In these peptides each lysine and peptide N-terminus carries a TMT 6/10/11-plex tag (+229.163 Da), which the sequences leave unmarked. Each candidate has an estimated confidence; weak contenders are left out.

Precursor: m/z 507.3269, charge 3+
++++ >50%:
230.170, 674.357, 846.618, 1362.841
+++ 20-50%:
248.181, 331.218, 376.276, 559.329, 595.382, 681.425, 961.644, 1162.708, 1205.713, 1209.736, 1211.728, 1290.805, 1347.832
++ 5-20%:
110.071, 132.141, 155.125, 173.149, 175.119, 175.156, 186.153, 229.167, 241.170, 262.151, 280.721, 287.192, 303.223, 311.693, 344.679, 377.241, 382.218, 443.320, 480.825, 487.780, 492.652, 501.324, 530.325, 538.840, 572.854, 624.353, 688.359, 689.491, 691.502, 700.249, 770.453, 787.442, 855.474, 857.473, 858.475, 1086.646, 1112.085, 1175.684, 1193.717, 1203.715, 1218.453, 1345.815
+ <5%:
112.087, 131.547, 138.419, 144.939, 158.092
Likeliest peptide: TIDDLKK
Match probability: 0.95
Modified residues: only the fixed ones
Formula: C60[13C]12H125N12[15N]3O19
Monoisotopic mass: 1518.9590 Da
Precursor error: -0.1 ppm
Bonds covered: 6 of 6
Neutral mass: 1518.959 Da
Explained peaks: y1 = 376.276, y3 = 846.618, y4 = 961.644, y5++ = 538.840, y6++ = 595.382, b1 = 331.218, b3 = 559.329, b4 = 674.357, b5 = 787.442, b6++ = 572.854, y5-NH3++ = 530.325, a1 = 303.223, p-H2O+++ = 501.324, intact tag = 230.170

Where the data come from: organism=Canis lupus familiaris. Enzyme: trypsin. The peptides were measured on Orbitrap Fusion Lumos.